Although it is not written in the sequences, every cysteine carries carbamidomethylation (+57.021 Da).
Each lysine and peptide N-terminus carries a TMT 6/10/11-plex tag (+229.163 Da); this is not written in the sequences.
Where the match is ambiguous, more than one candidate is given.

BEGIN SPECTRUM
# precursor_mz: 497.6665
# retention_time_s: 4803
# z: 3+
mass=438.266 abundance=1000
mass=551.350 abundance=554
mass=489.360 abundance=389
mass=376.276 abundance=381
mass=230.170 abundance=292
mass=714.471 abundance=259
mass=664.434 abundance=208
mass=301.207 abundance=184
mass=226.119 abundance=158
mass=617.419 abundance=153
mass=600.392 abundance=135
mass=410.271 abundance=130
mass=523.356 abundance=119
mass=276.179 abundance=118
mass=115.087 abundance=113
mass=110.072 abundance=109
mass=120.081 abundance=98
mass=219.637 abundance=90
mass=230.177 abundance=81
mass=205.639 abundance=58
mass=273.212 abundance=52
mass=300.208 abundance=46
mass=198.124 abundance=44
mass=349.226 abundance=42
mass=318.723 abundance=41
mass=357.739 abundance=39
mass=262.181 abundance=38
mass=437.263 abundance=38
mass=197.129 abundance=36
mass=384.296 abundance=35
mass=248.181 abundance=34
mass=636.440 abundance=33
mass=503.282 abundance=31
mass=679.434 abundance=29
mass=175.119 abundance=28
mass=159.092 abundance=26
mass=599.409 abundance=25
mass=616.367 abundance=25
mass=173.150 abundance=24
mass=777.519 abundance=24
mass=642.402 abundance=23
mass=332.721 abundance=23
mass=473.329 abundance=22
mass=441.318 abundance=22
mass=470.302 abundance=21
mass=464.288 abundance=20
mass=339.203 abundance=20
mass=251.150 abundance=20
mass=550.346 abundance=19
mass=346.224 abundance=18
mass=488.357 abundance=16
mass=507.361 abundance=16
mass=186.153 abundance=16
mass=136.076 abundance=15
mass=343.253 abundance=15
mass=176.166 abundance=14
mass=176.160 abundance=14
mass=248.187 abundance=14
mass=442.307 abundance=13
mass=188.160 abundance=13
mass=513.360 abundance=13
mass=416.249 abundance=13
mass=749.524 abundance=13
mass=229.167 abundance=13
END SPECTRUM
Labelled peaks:
m/z 376.276: y1
m/z 489.360: y2
m/z 617.419: y3
m/z 714.471: y4
m/z 357.739: y4^2
m/z 301.207: b1
m/z 438.266: b2
m/z 219.637: b2^2
m/z 551.350: b3
m/z 276.179: b3^2
m/z 664.434: b4
m/z 332.721: b4^2
m/z 777.519: b5
m/z 599.409: y3-H2O
m/z 600.392: y3-NH3
m/z 349.226: y4-NH3^2
m/z 273.212: a1
m/z 410.271: a2
m/z 523.356: a3
m/z 636.440: a4
m/z 749.524: a5
m/z 198.124: PQ-CO internal
m/z 226.119: PQ internal
m/z 251.150: HL internal
m/z 339.203: LPQ internal
m/z 110.072: imm H
m/z 230.170: whole tag
Candidate peptides:
1) AHLLLPQLK - 99%
Chemical formula: C65[13C]8H125N15[15N]2O15 | Share of listed intensity explained: 81% | Bonds covered: 8 of 8 | Protein match: Receptor-type tyrosine-protein phosphatase mu (PTPRM, P28827) | Protein positions: 82-90 | Organism: Homo sapiens | Measured neutral mass: 1489.978 Da | Residues whose order the peaks leave open: none

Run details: Material from Homo sapiens was analysed. Conditions of this sample: run type: fraction series; material: cells; fraction: 8. Digestion was done with trypsin. The mass spectrometer used was Q Exactive HF, with HCD as the fragmentation method.